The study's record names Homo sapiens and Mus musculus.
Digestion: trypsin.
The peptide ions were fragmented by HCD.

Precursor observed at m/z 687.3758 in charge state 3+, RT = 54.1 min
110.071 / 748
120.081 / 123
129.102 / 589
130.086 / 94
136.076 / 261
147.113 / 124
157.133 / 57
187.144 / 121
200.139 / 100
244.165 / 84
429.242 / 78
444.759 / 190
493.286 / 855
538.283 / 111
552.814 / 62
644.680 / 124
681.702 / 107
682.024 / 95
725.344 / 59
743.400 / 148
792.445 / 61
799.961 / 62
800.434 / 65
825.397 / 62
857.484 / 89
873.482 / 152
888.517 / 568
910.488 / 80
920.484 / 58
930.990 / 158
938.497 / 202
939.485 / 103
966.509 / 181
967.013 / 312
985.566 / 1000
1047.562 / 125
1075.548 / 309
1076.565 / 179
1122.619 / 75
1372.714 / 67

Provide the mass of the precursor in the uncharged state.
Neutral mass: 2059.106 Da; formula: (m/z − 1.00728) × 3.

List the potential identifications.
KADFILSYHPPIFRPMK - 0.99

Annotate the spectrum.
985.57: y8
493.29: y8 2+
110.07: immonium H
129.10: y1-H2O
888.52: y7
967.01: y16 2+ iso1
1075.55: b9
136.08: immonium Y
938.50: b8
444.76: y7 2+
966.51: y16 2+
930.99: y15 2+
873.48: y14 2+
743.40: y12 2+
1047.56: a9
644.68: y16 3+
147.11: y1
120.08: immonium F
538.28: b9 2+
681.70: p-NH3 3+
200.14: b2
130.09: y1-NH3
1122.62: y9
1372.71: y11
799.96: y13 2+
920.48: b8-H2O